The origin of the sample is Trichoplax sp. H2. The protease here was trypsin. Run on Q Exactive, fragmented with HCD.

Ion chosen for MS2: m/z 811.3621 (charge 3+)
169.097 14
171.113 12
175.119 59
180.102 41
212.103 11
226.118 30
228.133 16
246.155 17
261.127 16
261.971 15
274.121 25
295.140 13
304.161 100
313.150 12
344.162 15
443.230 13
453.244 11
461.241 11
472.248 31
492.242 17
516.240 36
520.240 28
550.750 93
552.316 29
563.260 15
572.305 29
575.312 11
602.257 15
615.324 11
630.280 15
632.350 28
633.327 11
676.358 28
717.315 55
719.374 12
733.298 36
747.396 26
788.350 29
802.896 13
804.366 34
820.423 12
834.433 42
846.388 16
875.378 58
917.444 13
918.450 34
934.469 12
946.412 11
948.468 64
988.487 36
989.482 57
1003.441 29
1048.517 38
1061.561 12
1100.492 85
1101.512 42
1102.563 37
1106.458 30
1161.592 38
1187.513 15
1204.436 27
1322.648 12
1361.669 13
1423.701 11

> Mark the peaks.
175.119: y1, 304.161: y2, 516.240: y4, 630.280: y5, 717.315: y6, 788.350: y7, 875.378: y8, 946.412: y9, 1003.441: y10, 1100.492: y11, 550.750: y11^2+, 1187.513: y12, 274.121: b2, 602.257: b5, 733.298: b6, 846.388: b7, 226.118: PGA internal, 313.150: SPGA internal

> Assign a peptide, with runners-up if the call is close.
{"LC[Carbamidomethyl]AQEMIQGDVSPGASASNPDER": "99%"}

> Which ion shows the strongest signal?
Peak m/z 304.161 -> y2: the last 2 residues (ER), charge 1+.

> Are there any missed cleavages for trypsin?
No missed cleavages.